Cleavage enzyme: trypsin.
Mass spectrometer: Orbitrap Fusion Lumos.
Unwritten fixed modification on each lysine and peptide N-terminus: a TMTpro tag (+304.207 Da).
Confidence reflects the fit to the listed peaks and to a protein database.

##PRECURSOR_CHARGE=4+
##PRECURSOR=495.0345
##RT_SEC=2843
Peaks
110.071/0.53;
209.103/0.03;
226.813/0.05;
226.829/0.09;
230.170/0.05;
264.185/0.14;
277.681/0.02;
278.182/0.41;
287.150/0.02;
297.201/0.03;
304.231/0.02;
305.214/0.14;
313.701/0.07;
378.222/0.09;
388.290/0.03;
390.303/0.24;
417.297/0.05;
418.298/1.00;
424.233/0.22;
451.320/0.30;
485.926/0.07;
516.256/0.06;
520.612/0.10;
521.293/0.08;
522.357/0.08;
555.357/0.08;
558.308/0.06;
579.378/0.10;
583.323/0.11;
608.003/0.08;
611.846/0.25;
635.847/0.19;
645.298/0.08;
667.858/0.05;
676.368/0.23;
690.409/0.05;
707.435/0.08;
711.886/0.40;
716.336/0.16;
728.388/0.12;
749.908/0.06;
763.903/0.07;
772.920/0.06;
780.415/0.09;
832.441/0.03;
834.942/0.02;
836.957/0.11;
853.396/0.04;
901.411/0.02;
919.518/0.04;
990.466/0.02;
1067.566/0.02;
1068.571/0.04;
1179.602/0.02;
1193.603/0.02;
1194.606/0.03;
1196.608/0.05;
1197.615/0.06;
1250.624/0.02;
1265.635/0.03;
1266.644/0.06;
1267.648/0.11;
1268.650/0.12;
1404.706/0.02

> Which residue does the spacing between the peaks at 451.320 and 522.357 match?
The separation is 71.037, consistent with alanine (A) at residue mass 71.037.

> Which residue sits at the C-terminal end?
Lysine [K].

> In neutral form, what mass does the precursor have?
It is 1976.109 Da, since (m/z − 1.00728) × 4 gives that value.

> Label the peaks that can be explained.
110.07	immonium H
209.10	int HA
278.18	b2++
305.21	intact tag
313.70	b3++
378.22	b4++
390.30	a1
418.30	b1
424.23	b8+++
451.32	y1
485.93	b10+++
516.26	int FRPD
520.61	y11+++
521.29	b6-NH3++
522.36	y2
555.36	b2
579.38	y3
611.85	y8++
635.85	b8++
667.86	y9-NH3++
676.37	y9++
690.41	y4-NH3
707.44	y4
711.89	y10++
728.39	b10++
763.90	b11++
780.42	y11++
919.52	y6

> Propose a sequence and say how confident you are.
1. LHAEFRPDQGAK (99%)

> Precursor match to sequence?
The theoretical value, m/z 495.0345, yields a relative error of 0.0 ppm.

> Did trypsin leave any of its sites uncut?
No, none.

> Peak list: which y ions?
y1, y2, y3, y4, y6, y8, y9, y10 and y11.

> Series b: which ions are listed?
b1, b2, b3, b4, b8, b10 and b11.